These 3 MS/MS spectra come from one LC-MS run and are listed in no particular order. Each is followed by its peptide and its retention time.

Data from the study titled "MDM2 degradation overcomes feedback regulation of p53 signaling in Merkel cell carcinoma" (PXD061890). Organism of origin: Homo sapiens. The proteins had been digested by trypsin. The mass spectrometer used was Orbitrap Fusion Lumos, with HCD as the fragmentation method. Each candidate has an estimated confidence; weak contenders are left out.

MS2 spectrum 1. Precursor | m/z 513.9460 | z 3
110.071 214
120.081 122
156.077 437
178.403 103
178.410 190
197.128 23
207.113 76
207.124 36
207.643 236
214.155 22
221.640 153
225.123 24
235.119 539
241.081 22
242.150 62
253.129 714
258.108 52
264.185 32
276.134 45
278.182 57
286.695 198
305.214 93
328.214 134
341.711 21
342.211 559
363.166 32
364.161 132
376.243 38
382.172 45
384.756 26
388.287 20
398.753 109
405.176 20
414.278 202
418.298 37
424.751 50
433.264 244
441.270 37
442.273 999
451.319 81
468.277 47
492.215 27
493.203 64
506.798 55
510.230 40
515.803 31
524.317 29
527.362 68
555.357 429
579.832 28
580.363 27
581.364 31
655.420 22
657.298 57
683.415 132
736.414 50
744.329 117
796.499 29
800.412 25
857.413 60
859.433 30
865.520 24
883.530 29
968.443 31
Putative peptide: (+304.21)-HLQLSFQEPH 99%
Matched peaks:
110.071	Imm-H
120.081	Imm-F
156.077	y_1
214.155	internal LQ-CO
221.640	b_1++
235.119	y_2-H2O
242.150	internal LQ
253.129	y_2
258.108	internal QE
276.134	internal FQ
278.182	b_2++
305.214	cleaved tag
342.211	b_3++
363.166	internal SFQ
364.161	y_3-H2O
382.172	y_3
398.753	b_4++
405.176	internal FQE
414.278	a_1
433.264	b_5-H2O++
442.273	b_1
492.215	y_4-H2O
493.203	y_4-NH3
506.798	b_6-H2O++
510.230	y_4
515.803	b_6++
527.362	a_2
555.357	b_2
579.832	b_7++
655.420	a_3
657.298	y_5
683.415	b_3
744.329	y_6
796.499	b_4
857.413	y_7
865.520	b_5-H2O
883.530	b_5
968.443	y_8-NH3
Recorded at 26.3 min

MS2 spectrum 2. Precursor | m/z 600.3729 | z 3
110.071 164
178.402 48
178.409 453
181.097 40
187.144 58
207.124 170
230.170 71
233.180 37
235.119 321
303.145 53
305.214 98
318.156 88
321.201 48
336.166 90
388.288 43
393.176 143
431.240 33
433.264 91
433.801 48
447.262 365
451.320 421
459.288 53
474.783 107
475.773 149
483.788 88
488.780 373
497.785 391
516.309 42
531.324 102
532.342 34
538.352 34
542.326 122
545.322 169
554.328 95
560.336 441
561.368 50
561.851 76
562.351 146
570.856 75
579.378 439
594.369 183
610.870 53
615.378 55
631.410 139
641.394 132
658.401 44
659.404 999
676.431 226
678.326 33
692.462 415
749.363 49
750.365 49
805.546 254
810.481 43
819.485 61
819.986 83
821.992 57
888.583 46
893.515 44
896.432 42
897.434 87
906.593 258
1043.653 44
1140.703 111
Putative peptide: (+304.21)-PGTVPHTLLQK(+304.21) 99%
Matched peaks:
110.071	Imm-H
207.124	internal PH-CO
235.119	internal PH
305.214	cleaved tag
318.156	internal PHT-H2O
336.166	internal PHT
447.262	b_6++
451.320	y_1
459.288	b_2
488.780	b_7-H2O++
497.785	b_7++
532.342	a_3
542.326	b_3-H2O
545.322	b_8-H2O++
554.328	b_8++
560.336	b_3
561.368	y_2-H2O
561.851	y_7-H2O++
562.351	y_2-NH3
570.856	y_7++
579.378	y_2
594.369	precursor-H2O+++
610.870	b_9++
631.410	a_4
641.394	b_4-H2O
659.404	b_4
692.462	y_3
805.546	y_4
888.583	y_5-H2O
893.515	b_6
906.593	y_5
1043.653	y_6
1140.703	y_7
Recorded at 30.0 min

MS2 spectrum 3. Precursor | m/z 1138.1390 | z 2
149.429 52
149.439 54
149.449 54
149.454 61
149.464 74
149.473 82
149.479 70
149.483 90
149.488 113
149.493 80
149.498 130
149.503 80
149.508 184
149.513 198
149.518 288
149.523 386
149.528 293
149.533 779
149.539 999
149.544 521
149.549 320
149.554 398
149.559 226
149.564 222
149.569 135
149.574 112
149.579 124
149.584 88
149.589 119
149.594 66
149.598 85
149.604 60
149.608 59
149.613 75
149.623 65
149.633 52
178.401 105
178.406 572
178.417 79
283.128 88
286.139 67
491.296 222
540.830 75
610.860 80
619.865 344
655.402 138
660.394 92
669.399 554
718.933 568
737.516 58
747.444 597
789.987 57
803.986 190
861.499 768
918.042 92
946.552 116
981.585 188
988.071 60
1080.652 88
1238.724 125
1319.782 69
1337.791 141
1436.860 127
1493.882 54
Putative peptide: (+304.21)-K(+304.21)EDVGTVVGIDLGTTY 99%
Matched peaks:
283.128	y_2
286.139	internal GID
718.933	b_8++
737.516	b_1
747.444	b_9++
803.986	b_10++
861.499	b_11++
918.042	b_12++
946.552	b_13++
981.585	b_3
988.071	b_14-H2O++
1080.652	b_4
1238.724	b_6
1319.782	b_7-H2O
1337.791	b_7
1436.860	b_8
1493.882	b_9
Recorded at 60.8 min